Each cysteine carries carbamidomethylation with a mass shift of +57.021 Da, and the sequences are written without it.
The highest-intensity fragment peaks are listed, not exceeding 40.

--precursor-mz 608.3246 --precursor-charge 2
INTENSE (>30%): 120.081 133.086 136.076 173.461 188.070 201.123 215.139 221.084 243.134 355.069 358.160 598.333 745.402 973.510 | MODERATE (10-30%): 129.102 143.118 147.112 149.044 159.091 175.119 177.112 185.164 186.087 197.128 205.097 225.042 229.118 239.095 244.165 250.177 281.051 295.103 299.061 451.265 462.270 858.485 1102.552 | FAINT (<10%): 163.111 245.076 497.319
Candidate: IEDLFFYIR (99%)
PTMs: none | Formula: C60H86N12O15 | Precursor error: +0.9 ppm | Bond coverage: 7 of 8 | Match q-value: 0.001 | Precursor neutral mass: 1214.635 Da
Assigned peaks: y1 at 175.119 | y3 at 451.265 | y4 at 598.333 | y5 at 745.402 | y6 at 858.485 | y7 at 973.510 | y8 at 1102.552 | b2 at 243.134 | b3 at 358.160 | a2 at 215.139 | DL-CO internal at 201.123 | DL internal at 229.118 | ED internal at 245.076 | immonium F at 120.081 | immonium Y at 136.076

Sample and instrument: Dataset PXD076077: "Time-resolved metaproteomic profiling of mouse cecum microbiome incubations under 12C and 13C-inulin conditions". Proteins were cut into peptides with trypsin. Fragment spectra were generated by HCD and measured on Orbitrap Fusion.